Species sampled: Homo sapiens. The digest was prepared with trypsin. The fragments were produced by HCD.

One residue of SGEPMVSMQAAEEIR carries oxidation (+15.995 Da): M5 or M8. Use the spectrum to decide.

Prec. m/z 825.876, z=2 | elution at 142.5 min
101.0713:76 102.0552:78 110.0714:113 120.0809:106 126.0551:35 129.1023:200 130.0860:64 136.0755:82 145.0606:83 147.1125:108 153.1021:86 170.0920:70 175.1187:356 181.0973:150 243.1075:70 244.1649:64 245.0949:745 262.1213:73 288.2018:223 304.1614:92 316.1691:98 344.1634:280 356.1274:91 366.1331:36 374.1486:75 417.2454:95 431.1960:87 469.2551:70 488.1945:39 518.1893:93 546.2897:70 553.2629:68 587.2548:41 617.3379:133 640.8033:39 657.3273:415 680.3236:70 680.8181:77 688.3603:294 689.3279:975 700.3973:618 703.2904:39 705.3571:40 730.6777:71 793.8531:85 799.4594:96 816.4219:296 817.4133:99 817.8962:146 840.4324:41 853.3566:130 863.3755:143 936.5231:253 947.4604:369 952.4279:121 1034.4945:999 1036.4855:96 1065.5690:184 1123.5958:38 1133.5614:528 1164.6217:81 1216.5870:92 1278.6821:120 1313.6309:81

Localization to M5 is in line with y8 at 947.4604, y9 at 1034.4945 and y10 at 1133.5614; localization to M8 is not. Localized to M5: SGEPM(ox)VSMQAAEEIR.

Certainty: 0.99
Fragment annotation:
1034.4945 → y9
689.3279 → y12++
245.0949 → int. PM(ox)
1133.5614 → y10
657.3273 → y12-CH4SO++
947.4604 → y8
175.1187 → y1
816.4219 → y7
688.3603 → y6
344.1634 → int. PM(ox)V
288.2018 → y2
417.2454 → y3
518.1893 → b5
431.1960 → int. PM(ox)VS
145.0606 → b2
102.0552 → E immonium
680.8181 → y12-NH3++
101.0713 → Q immonium
680.3236 → y12-H2O++
546.2897 → y4
553.2629 → b6-CH4SO
640.8033 → y11++